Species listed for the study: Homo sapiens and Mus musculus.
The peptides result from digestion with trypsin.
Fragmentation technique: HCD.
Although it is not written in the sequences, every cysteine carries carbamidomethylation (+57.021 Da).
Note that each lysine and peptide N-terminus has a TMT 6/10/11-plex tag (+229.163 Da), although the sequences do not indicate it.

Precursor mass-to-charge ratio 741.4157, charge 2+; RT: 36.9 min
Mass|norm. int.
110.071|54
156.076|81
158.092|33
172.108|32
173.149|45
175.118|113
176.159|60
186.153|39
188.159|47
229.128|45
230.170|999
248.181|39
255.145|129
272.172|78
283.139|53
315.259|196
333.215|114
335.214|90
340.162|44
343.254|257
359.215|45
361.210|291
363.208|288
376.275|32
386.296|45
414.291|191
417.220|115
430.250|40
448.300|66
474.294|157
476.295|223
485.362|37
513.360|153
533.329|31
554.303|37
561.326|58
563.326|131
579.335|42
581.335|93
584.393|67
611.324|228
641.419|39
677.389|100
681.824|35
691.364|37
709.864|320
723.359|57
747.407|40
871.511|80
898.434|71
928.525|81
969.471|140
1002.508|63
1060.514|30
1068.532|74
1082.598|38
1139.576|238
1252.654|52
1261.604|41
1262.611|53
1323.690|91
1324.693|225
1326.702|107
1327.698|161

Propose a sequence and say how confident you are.
IAVAGTEGPGQPR - 99%

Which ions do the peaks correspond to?
y1: 175.118
y2: 272.172
y5: 554.303
y6: 611.324
y9: 898.434
y10: 969.471
y11: 1068.532
y12: 1139.576
b1: 343.254
b2: 414.291
b3: 513.360
b4: 584.393
b5: 641.419
b7: 871.511
b8: 928.525
b10: 1082.598
y1-NH3: 158.092
y2-NH3: 255.145
a1: 315.259
a2: 386.296
a3: 485.362
internal PGQ: 283.139
internal GPGQ: 340.162
whole tag: 230.170

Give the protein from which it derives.
Protein bassoon (Bsn, O88737, Mus musculus), residues 2519 to 2531.